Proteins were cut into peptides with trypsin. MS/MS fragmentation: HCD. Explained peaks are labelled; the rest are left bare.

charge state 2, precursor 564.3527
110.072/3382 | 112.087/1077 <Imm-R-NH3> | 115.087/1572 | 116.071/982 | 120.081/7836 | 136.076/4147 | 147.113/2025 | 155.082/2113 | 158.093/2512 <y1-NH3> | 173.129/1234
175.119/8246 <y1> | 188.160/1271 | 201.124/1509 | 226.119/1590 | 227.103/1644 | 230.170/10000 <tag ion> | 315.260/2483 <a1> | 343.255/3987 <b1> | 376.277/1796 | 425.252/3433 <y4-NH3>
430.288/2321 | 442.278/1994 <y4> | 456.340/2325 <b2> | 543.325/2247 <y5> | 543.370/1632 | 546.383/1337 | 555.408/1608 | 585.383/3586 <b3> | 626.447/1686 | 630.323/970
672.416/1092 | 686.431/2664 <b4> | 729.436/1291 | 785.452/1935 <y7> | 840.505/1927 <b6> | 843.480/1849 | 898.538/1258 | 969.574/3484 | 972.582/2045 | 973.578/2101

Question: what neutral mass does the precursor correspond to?
Subtract 1.00728 from the m/z and multiply the result by 2: 1126.691 Da.

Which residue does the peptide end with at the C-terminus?
R, that is, arginine.

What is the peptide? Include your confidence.
(+229.16)-ILETPGLR
Certainty: firm, 99%

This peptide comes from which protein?
Leucine-rich PPR motif-containing protein, mitochondrial (bsf, Q9VJ86), residues 913 to 920.